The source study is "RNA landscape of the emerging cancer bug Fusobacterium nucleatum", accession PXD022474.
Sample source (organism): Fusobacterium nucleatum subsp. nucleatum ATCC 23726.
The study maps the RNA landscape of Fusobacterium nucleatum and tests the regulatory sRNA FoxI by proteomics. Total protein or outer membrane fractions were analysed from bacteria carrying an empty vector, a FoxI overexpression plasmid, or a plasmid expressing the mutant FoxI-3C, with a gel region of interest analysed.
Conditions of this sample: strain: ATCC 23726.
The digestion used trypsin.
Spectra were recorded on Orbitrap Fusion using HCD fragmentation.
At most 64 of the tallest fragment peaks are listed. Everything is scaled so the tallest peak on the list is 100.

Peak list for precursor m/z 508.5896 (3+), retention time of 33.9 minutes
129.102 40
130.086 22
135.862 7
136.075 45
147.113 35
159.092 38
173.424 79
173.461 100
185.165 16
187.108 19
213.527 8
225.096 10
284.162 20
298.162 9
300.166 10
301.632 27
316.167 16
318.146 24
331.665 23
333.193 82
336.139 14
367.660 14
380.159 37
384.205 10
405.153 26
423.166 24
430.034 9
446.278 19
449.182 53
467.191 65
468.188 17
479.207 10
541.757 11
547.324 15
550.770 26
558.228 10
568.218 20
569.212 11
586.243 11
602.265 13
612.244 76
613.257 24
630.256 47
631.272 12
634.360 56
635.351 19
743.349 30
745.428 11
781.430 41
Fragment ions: 147.113 -> y1 | 333.193 -> y2 | 446.278 -> y3 | 547.324 -> y4 | 634.360 -> y5 | 781.430 -> y6 | 380.159 -> b3 | 467.191 -> b4 | 630.256 -> b5 | 743.349 -> b6 | 129.102 -> y1-H2O | 130.086 -> y1-NH3 | 316.167 -> y2-NH3 | 449.182 -> b4-H2O | 225.096 -> b4-H2O++ | 612.244 -> b5-H2O | 602.265 -> a5 | 136.075 -> Y immonium | 159.092 -> W immonium
First choice: [+26.0157]-TDHSYIFSTIWK
Confidence in the match: fairly confident
Intensity explained: 54%
Backbone bonds with an ion: 9 of 11
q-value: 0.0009
Source protein: Metallo-beta-lactamase domain protein (fprA, D5RFV7)
Protein positions: 293-304
Species: Fusobacterium nucleatum
Order not fixed by the main ion series: T1-H3